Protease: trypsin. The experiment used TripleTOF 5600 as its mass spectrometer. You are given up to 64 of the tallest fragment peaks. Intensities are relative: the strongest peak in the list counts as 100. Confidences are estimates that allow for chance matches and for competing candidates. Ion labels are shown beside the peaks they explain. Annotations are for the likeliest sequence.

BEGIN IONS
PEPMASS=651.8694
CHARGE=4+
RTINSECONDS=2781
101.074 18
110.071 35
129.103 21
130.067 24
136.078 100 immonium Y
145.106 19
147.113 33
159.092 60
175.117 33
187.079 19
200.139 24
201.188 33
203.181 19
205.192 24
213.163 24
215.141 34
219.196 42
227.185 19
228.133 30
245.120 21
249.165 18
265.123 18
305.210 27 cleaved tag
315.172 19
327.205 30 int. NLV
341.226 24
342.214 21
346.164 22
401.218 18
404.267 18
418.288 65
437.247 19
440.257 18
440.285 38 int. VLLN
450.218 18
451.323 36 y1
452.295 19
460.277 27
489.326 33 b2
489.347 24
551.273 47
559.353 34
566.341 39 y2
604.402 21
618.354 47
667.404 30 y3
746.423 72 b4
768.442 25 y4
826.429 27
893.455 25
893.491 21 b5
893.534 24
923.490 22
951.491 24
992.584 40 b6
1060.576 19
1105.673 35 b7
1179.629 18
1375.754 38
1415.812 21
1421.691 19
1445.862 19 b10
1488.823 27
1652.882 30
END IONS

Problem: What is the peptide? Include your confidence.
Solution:
1. (+304.21)-LAEQFVLLNLVYETTDK(+304.21) | firm